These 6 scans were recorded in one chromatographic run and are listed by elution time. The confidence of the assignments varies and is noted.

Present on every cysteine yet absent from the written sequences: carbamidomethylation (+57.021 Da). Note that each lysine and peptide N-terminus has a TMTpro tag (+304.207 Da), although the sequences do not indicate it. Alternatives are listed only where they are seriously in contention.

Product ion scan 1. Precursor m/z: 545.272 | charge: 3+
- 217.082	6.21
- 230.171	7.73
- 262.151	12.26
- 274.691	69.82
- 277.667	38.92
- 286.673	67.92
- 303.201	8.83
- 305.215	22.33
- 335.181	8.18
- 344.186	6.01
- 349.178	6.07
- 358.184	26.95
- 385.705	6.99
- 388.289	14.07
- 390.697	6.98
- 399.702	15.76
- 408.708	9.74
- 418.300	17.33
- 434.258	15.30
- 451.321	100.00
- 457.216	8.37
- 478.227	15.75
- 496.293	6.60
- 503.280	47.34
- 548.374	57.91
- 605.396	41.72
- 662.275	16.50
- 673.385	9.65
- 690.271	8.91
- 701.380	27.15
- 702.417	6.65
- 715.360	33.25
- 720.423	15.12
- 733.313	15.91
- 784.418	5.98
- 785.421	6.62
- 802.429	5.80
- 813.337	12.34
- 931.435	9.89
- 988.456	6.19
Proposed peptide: ES[+79.9663]PDTN[+0.9840]GPK (0.75)
Measured neutral mass: 1632.794 Da
Assignments: 451.321 y1, 274.691 y2++, 548.374 y2, 503.280 b2-H3PO4, 605.396 y3, 715.360 b4-H3PO4, 305.215 tag ion, 434.258 b1, 720.423 y4, 813.337 b4, 931.435 b6-H3PO4, 303.201 y3++, 702.417 y4-H2O, 217.082 internal DT, 988.456 b7-H3PO4

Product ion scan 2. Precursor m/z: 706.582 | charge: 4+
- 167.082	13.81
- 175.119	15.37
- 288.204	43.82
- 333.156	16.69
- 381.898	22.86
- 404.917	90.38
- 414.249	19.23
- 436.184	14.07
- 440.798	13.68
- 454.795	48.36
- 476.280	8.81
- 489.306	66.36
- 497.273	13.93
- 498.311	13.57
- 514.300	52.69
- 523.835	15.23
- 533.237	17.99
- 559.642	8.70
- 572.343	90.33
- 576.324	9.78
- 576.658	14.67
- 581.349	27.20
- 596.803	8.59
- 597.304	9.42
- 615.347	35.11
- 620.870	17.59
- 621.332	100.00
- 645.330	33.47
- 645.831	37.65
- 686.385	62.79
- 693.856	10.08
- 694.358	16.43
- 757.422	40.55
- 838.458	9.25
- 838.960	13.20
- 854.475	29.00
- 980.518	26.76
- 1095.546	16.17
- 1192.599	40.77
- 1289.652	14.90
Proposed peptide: GNKS[+79.9663]PS[+79.9663]PPPDGS[+79.9663]PAATPEIR (0.98)
Modifications: phosphorylation on S4, phosphorylation on S6 and phosphorylation on S12; Monoisotopic mass: 2822.2940 Da; Measured neutral mass: 2822.299 Da; Residues the ladder does not order: G1-N2, S4-S12, P17-E18
Assignments: 621.332 b6-H3PO4++, 489.306 b4-H3PO4++, 686.385 y6, 514.300 y4, 454.795 b3++, 288.204 y2, 1192.599 y12-H3PO4, 757.422 y7, 645.831 y13-H3PO4++ isotope, 615.347 y5, 645.330 y13-H3PO4++, 854.475 y8, 980.518 y10-H3PO4, 694.358 y14-H3PO4++ isotope, 1095.546 y11-H3PO4, 175.119 y1, 1289.652 y13-H3PO4, 497.273 y4-NH3, 693.856 y14-H3PO4++, 597.304 y12-H3PO4++ isotope, 476.280 b2, 596.803 y12-H3PO4++

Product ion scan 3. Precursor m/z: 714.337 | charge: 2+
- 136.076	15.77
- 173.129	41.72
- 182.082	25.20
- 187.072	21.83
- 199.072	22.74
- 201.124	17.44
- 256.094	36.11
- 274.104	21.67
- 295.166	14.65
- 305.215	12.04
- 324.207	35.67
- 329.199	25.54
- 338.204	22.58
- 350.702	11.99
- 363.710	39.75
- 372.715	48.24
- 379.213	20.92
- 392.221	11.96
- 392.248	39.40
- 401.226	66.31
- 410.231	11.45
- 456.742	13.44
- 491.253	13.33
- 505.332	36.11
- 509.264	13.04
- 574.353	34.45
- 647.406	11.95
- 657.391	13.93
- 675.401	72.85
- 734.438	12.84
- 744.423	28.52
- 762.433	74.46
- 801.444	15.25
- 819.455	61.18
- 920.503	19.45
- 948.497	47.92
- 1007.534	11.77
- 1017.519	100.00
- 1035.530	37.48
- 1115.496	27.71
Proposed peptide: SLS[+79.9663]TSGESLY (0.90); else SLST[+79.9663]SGESLY (0.10)
Modifications: phosphorylation on S3; Monoisotopic mass: 1426.6553 Da; Measured neutral mass: 1426.659 Da; Peptide ends: one end was not made by the enzyme; Residues the ladder does not order: S3-S8
Assignments (top candidate): 762.433 b5-H3PO4, 675.401 b4-H3PO4, 819.455 b6-H3PO4, 948.497 b7-H3PO4, 173.129 internal SL-CO, 392.248 b1, 1035.530 b8-H3PO4, 256.094 internal SGE-H2O, 505.332 b2, 574.353 b3-H3PO4, 1115.496 b8-H2O, 182.082 y1, 187.072 internal GE, 274.104 internal SGE, 201.124 internal SL, 136.076 imm(Y), 295.166 y2, 305.215 tag ion

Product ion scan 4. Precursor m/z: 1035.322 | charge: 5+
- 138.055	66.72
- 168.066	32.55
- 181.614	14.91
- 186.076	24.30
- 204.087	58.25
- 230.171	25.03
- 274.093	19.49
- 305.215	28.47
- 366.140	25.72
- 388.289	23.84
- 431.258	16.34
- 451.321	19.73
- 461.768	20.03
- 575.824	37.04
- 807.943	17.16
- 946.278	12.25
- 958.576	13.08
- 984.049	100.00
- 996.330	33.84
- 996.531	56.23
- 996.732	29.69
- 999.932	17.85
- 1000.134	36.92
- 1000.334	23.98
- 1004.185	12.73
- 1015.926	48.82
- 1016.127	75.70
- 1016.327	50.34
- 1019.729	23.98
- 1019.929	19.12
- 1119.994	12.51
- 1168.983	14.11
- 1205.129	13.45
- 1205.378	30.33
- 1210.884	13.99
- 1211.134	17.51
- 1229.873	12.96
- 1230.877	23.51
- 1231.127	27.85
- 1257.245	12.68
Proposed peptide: GS[+79.9663]YMEVEDN[+0.9840]RS[+79.9663]QVETEDLILKPGVVHVIDIDRGEEK (0.45); else GS[+79.9663]YMEVEDNRS[+79.9663]Q[+0.9840]VETEDLILKPGVVHVIDIDRGEEK (0.10)
Measured neutral mass: 5171.574 Da
Assignments (top candidate): 984.049 y15++, 575.824 y7++, 305.215 tag ion, 461.768 y5++, 451.321 y1, 807.943 y11++, 431.258 b2-H3PO4, 1168.983 b17-H3PO4++

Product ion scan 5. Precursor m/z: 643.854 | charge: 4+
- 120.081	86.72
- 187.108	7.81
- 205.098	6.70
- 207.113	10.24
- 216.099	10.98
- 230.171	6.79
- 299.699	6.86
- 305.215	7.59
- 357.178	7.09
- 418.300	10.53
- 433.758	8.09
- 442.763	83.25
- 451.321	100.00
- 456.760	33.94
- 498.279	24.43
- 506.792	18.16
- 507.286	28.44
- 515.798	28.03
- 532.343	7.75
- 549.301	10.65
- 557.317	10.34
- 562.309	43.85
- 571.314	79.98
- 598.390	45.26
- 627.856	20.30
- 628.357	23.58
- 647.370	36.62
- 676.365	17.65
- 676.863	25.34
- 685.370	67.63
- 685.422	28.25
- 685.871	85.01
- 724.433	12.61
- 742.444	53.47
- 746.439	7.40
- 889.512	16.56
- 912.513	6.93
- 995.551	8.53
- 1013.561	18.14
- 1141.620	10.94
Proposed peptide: LGGDVS[-18.0106]PTQIDVSQFGSFK (0.80); else LGGDVSPT[-18.0106]QIDVSQFGSFK (0.05)
Measured neutral mass: 2571.387 Da
Assignments (top candidate): 451.321 y1, 120.081 imm(F), 742.444 y4, 598.390 y2, 647.370 b4, 685.422 y3, 1013.561 b8, 889.512 y5, 724.433 y4-H2O, 216.099 internal SQ, 1141.620 b9, 418.300 b1, 995.551 b8-H2O, 187.108 internal VS, 532.343 b3, 305.215 tag ion, 746.439 b5, 357.178 internal QID, 912.513 b7, 299.699 y2++, 205.098 internal FG

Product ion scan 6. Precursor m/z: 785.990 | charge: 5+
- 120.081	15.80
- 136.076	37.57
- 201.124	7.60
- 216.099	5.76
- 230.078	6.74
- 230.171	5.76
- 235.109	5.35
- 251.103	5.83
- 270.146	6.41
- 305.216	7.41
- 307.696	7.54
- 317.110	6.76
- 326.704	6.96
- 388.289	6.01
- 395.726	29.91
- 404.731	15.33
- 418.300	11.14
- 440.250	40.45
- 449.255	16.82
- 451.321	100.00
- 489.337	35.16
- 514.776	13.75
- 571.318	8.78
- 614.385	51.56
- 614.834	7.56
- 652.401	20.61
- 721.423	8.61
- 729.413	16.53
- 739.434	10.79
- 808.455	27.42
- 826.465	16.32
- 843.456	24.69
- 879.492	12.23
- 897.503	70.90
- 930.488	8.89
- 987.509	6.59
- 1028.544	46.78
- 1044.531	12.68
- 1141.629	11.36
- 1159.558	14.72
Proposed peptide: LAYSSAMLSSAESSLDFSQSSSLLN[+0.9840]GGSGGDYK (0.90)
Modifications: deamidation on N25; Monoisotopic mass: 3924.9072 Da; Measured neutral mass: 3924.914 Da; Residues the ladder does not order: S9-L24
Assignments: 451.321 y1, 897.503 b6, 614.385 y2, 1028.544 b7, 136.076 imm(Y), 489.337 b2, 808.455 b5-H2O, 843.456 y5, 652.401 b3, 729.413 y3, 826.465 b5, 120.081 imm(F), 1159.558 y9, 1044.531 y8, 879.492 b6-H2O, 1141.629 b8, 418.300 b1, 739.434 b4, 930.488 y6, 721.423 b4-H2O, 201.124 internal LS, 307.696 y2++, 305.216 tag ion, 317.110 internal N[+0.9840]GGS, 230.078 internal N[+0.9840]GG, 987.509 y7, 251.103 internal YS, 216.099 internal SQ, 235.109 internal AY

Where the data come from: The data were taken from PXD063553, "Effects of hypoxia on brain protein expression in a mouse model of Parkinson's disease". The origin of the sample is Mus musculus. Substantia nigra lysed in urea/SDS EPPS buffer, reduced, alkylated, SP3 cleanup, Lys-C/trypsin digestion, TMTpro labelling and pooling; Fe-NTA phosphopeptide enrichment, flow-through for total proteome with basic reversed-phase fractionation; Orbitrap Fusion Lumos/Eclipse LC-MS/MS. Experimental condition: strain: C57BL/6J; material: substantia nigra; extract: phosphopeptide enrichment (Fe-NTA); method: TMTpro multiplex, Orbitrap LC-MS/MS; mixed conditions: alpha-synuclein monomer or preformed fibril injection, normoxia (21% oxygen) or hypoxia (11% oxygen). Digested with trypsin. Peptide fragmentation: HCD.